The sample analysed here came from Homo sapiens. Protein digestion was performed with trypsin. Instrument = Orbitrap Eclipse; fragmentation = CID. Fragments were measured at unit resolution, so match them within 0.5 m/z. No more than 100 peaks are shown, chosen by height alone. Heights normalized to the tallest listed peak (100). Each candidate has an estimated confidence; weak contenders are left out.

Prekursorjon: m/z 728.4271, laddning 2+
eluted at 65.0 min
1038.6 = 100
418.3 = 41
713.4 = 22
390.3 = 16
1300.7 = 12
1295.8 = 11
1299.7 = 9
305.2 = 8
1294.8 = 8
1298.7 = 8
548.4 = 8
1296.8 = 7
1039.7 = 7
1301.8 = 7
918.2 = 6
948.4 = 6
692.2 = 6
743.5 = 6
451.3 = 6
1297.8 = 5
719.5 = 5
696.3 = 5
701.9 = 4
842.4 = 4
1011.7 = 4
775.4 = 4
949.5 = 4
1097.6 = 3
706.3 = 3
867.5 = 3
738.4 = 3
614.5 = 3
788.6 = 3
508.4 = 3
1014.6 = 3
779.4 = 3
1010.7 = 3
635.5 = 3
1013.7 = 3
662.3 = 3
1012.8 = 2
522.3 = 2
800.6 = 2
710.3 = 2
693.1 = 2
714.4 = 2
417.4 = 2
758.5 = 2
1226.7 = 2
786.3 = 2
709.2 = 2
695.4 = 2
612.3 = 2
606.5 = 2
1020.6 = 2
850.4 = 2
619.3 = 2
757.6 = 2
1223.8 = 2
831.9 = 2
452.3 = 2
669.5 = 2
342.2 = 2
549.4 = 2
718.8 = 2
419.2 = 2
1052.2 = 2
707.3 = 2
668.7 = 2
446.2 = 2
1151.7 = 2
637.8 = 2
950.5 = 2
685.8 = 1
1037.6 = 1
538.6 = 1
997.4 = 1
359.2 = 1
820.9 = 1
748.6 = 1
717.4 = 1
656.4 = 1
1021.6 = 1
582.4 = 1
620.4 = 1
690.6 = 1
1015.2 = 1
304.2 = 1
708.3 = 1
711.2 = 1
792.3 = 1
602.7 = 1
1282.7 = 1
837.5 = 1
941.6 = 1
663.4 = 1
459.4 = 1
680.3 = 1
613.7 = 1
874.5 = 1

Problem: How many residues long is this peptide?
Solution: Its length is 11 residues.

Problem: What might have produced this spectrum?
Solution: [TMTpro]-IPVEGPLSPSR (99%)

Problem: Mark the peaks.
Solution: 1038.6: y10, 418.3: b1, 713.4: y7, 390.3: a1, 1039.7: y10 isotope, 743.5: b4, 719.5: precursor-H2O++, 696.3: y7-NH3, 842.4: y8, 1097.6: b8, 614.5: b3, 1010.7: b7, 800.6: b5, 714.4: y7 isotope, 419.2: b1 isotope

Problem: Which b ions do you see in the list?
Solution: b1, b3, b4, b5, b7 and b8.

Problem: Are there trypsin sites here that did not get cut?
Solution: No missed cleavages.

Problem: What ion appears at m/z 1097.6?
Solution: The peak at m/z 1097.6 is b8: the first 8 residues (IPVEGPLS), charge 1+.

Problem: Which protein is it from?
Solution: B-cell CLL/lymphoma 9 protein (BCL9, O00512), residues 680 to 690.